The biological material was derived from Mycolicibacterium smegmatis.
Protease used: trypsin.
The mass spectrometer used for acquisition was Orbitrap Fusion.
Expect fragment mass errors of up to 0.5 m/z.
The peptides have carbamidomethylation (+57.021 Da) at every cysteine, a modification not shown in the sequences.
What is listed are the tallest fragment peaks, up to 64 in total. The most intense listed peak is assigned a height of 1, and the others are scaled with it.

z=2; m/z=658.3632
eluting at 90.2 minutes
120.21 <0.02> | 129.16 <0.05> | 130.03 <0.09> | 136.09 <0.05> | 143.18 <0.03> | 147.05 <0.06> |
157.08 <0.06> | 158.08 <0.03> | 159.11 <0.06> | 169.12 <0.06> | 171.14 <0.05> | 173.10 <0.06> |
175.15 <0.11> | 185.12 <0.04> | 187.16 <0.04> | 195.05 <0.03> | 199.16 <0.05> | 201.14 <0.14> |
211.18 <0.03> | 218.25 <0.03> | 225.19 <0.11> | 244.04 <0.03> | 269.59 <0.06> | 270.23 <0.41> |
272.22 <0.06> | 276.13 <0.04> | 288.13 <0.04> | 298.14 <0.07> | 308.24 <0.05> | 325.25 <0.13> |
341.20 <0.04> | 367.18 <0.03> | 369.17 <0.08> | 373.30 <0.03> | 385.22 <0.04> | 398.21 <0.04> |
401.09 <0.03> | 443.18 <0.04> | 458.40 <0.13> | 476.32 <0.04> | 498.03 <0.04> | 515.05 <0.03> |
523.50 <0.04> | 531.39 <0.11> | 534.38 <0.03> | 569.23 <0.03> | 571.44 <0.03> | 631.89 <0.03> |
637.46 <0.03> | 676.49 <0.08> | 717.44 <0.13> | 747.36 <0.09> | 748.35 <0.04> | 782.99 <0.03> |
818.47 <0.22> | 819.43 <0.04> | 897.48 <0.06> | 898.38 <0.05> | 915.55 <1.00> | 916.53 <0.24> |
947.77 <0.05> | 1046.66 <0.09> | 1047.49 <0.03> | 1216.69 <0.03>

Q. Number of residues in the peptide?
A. Length: 12 residues.

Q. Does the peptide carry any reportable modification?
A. Modifications to report: none.

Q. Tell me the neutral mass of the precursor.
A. First m/z − 1.00728, then × 2: 1314.712 Da.

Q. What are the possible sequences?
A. VGLMPTWGLSVR
How sure: 99%

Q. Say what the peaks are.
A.
129.16  a2
159.11  imm W
175.15  y1
270.23  b3
373.30  a4
458.40  y8²⁺
531.39  y5
717.44  y6
818.47  y7
819.43  y7+i
897.48  y8-H2O
915.55  y8
916.53  y8+i
1046.66  y9
1047.49  y9+i
1216.69  y11